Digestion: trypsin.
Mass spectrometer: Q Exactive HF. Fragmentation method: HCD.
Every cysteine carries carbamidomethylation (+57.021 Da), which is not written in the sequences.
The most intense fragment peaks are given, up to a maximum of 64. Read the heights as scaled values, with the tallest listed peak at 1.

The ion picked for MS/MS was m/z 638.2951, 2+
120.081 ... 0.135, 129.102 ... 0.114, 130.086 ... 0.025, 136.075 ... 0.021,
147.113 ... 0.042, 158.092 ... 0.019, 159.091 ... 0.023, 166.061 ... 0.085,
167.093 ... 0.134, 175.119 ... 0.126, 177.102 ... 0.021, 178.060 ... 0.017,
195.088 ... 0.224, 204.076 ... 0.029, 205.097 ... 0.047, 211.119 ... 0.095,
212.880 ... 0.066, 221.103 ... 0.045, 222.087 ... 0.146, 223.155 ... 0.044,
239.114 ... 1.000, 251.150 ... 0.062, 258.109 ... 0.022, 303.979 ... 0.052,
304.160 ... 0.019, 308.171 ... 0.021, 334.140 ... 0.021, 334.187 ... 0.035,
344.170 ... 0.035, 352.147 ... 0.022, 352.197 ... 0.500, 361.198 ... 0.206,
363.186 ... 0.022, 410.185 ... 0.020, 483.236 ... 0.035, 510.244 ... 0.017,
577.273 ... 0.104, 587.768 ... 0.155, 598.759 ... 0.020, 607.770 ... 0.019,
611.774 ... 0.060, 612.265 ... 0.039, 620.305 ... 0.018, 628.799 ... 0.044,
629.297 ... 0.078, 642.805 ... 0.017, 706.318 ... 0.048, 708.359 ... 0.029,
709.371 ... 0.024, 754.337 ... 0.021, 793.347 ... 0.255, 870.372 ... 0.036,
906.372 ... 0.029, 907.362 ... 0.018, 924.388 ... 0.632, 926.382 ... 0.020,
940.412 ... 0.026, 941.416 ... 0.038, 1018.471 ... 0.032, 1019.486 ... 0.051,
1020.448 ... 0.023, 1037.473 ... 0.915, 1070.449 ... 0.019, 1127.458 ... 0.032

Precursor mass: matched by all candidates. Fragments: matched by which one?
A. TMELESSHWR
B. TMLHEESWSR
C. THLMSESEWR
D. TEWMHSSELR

Result: C, THLMSESEWR.

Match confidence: firm
Fragment assignments: 239.114 [b2], 1037.473 [y8], 924.388 [y7], 352.197 [b3], 793.347 [y6], 361.198 [y2], 587.768 [y9 2+], 175.119 [y1], 577.273 [y4], 211.119 [a2], 251.150 [internal HL], 706.318 [y5], 221.103 [b2-H2O], 223.155 [internal HL-CO], 334.187 [b3-H2O], 344.170 [y2-NH3], 483.236 [b4], 906.372 [y7-H2O], 1020.448 [y8-NH3], 159.091 [imm. W], 158.092 [y1-NH3], 907.362 [y7-NH3]